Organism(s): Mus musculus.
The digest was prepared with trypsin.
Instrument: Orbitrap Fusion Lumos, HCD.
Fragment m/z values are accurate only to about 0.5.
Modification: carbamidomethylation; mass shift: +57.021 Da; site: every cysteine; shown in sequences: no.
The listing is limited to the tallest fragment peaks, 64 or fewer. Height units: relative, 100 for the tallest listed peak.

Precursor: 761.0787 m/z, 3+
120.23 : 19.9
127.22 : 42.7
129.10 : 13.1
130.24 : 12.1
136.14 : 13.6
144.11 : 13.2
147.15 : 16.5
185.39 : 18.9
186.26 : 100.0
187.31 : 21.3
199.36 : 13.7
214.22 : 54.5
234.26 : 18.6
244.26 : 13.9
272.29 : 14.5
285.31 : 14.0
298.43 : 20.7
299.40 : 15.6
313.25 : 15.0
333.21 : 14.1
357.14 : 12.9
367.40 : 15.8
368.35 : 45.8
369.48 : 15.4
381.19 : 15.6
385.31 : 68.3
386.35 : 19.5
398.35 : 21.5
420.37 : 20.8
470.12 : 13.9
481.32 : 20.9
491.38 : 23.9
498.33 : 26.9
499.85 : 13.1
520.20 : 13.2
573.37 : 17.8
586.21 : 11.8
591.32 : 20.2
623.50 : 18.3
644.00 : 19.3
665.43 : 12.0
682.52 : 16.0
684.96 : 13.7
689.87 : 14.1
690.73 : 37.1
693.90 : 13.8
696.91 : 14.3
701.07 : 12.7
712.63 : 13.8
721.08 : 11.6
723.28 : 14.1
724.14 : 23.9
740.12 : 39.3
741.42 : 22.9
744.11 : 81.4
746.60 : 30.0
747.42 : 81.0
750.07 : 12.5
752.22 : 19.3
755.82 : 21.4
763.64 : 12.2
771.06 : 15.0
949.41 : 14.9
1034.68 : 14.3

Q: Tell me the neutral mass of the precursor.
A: First m/z − 1.00728, then × 3: 2280.214 Da.

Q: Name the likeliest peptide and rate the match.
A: NVK(carb)LIALSIDSVEDHLAWSK
Chance of being right: 90%

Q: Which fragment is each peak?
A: a2 186.26; y13++ 744.11; b3 385.31; b2 214.22; b3-NH3 368.35; b4 498.33; y4 491.38; y6 741.42; b7++ 398.35; b4-NH3 481.32; y3 420.37; b3 M+1 386.35; y11++ 644.00; y2 234.26; y1 147.15; b6 682.52; b3-NH3 M+1 369.48; b14++ 771.06; y17++ 949.41; y18++ 1034.68; y1-H2O 129.10; b6-NH3 665.43

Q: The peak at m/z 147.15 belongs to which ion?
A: The identity of the m/z 147.15 peak is y1: the last residue (K), charge 1+.

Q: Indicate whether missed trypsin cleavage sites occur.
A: The peptide contains none.